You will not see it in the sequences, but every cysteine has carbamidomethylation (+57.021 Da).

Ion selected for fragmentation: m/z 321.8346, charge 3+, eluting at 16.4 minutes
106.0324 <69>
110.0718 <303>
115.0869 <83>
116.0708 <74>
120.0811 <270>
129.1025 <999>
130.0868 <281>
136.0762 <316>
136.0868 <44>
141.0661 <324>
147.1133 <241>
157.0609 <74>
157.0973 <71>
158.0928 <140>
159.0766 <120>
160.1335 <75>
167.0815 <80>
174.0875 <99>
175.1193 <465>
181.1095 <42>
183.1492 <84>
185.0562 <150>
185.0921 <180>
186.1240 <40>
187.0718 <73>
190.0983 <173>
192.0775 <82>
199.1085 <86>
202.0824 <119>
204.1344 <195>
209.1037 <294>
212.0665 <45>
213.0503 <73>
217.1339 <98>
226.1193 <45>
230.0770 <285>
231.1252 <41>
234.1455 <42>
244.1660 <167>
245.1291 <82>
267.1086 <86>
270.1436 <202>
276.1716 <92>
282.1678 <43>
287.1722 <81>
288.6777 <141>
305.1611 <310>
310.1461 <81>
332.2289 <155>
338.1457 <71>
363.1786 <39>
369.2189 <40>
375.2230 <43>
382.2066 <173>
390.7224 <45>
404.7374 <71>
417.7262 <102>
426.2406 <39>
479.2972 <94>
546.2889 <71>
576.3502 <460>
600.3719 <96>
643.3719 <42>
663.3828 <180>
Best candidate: ADNSPFKGK
Match confidence: very strong, 99%
Not ruled out: nothing close
Formula: C42H66N12O14 | Monoisotopic mass: 962.4821 Da | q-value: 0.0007 | Organism: Clostridioides difficile | Stretches of unproven order: A1-D2
Fragment assignments:
ion	m/z
imm(F)	120.08
y1-H2O	129.10
y1-NH3	130.09
y1	147.11
a2	159.08
y2-H2O	186.12
b2	187.07
y2	204.13
y5(2+)	288.68
y3	332.23
y4	479.30
y5	576.35
y6	663.38

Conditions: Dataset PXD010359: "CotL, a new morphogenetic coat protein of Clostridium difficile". Sample source (organism): Clostridioides difficile 630. Digestion of the proteins employed trypsin. Acquisition details: instrument Q Exactive HF, fragmentation HCD.